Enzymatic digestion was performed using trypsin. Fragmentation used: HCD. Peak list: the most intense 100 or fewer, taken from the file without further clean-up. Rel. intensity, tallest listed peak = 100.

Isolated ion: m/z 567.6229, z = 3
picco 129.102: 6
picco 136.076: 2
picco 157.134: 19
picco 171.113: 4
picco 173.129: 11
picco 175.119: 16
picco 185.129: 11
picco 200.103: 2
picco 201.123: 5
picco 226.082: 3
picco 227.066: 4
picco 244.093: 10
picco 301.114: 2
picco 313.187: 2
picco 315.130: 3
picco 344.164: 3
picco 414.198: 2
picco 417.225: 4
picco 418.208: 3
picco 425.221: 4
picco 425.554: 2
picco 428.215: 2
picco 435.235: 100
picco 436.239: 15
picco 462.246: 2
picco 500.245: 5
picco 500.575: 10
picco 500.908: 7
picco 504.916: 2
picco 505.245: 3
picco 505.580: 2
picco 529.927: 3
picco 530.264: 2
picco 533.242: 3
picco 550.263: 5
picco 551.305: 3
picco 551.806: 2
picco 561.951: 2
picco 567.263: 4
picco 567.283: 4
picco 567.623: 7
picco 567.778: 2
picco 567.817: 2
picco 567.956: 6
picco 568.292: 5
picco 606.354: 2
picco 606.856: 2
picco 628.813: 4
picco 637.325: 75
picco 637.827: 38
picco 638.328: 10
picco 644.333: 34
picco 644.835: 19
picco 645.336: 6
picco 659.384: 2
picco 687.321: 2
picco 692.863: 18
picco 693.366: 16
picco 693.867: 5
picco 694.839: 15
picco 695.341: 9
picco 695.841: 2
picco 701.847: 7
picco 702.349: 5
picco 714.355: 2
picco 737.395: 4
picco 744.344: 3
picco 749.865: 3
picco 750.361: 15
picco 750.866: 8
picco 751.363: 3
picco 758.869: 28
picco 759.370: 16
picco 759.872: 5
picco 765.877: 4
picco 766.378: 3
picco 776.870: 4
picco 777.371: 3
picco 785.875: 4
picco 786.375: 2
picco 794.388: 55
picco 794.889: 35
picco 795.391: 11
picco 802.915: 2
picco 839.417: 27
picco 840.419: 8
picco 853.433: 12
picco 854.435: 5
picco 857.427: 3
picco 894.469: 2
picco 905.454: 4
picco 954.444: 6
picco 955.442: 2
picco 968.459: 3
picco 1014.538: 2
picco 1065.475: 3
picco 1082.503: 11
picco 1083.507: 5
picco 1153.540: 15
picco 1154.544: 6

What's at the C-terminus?
Residue: arginine (R).

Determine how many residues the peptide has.
Residues: 14.

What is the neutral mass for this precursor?
It comes to 1699.847 Da, via (m/z − 1.00728) × 3.

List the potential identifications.
1. LAQDPYRLGHDPYR, probability 99%

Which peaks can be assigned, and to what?
435.235 = y3, 637.325 = y10 2+, 794.388 = y13 2+, 637.827 = y10 2+ 13C, 794.889 = y13 2+ 13C, 758.869 = y12 2+, 839.417 = y7-H2O, 157.134 = a2, 175.119 = y1, 759.370 = y12 2+ 13C, 694.839 = y11 2+, 436.239 = y3 13C, 750.361 = y12-NH3 2+, 795.391 = y13 2+ 13C2, 185.129 = b2, 244.093 = internal QD, 638.328 = y10 2+ 13C2, 695.341 = y11 2+ 13C, 840.419 = y7-H2O 13C, 750.866 = y12-NH3 2+ 13C, 567.623 = p 3+, 567.956 = p 3+ 13C, 759.872 = y12 2+ 13C2, 550.263 = y4, 568.292 = p 3+ 13C2, 785.875 = y13-NH3 2+, 628.813 = y10-NH3 2+, 171.113 = internal LG, 417.225 = y3-H2O, 418.208 = y3-NH3, 529.927 = y13 3+, 315.130 = internal AQD, 749.865 = y12-H2O 2+, 744.344 = y6, 857.427 = y7, 751.363 = y12-NH3 2+ 13C2, 344.164 = y5 2+, 695.841 = y11 2+ 13C2, 200.103 = internal AQ, 428.215 = b4, 687.321 = y5, 1014.538 = b9, 313.187 = b3, 786.375 = y13-NH3 2+ 13C, 136.076 = imm(Y), 561.951 = p-NH3 3+, 530.264 = y13 3+ 13C